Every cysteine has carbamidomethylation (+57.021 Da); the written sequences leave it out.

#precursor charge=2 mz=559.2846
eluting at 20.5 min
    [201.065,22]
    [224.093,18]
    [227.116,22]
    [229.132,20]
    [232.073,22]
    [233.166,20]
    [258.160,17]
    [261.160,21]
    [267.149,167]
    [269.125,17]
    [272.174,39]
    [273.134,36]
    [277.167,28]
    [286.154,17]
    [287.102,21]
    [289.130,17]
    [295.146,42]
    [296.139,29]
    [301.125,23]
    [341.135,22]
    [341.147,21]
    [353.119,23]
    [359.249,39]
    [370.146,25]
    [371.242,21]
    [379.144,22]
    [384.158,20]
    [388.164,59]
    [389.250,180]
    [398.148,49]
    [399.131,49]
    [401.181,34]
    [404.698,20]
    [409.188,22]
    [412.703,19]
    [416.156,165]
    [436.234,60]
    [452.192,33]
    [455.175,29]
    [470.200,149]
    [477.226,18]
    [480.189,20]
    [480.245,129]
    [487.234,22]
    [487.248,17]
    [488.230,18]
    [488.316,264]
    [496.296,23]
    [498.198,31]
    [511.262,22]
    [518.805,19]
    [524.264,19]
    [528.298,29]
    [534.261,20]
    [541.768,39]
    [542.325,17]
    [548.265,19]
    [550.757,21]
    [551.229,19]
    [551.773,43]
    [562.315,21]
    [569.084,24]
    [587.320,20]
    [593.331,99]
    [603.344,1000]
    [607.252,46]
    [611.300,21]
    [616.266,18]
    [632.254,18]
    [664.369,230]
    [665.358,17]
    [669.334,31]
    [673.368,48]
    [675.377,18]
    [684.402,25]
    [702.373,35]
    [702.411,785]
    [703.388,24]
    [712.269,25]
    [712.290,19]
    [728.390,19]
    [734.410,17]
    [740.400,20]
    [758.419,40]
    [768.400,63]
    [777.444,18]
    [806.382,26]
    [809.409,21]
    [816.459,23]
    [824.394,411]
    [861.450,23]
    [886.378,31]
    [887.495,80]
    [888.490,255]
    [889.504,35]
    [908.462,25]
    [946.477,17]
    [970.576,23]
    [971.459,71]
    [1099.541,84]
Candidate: DNWVDVLTR
Match confidence: very strong
Calculated monoisotopic mass: 1116.5564 Da; Cleavages seen: 5 of 8; Source protein: Apoptosis-inducing factor 1 (AIF1, P52923); Protein's organism: Saccharomyces cerevisiae; Residues whose order the peaks leave open: D1-N2, L7-R9
Fragment ions:
258.160,int. WV-CO
286.154,int. WV
371.242,y3-H2O
388.164,a3
389.250,y3
398.148,b3-H2O
399.131,b3-NH3
401.181,int. WVD
416.156,b3
436.234,y7-NH3++
488.316,y4
498.198,b4-NH3
603.344,y5
684.402,y6-H2O
702.411,y6
712.290,b6-NH3
824.394,b7-H2O
888.490,y7

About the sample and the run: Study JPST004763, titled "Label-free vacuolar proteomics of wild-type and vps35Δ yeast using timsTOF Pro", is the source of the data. Origin (species): Saccharomyces cerevisiae. Experimental condition: strain: BY4741; material: isolated vacuoles; genotype: vps35 deletion; time: stationary phase. The peptides result from digestion with trypsin. Instrument = timsTOF Pro.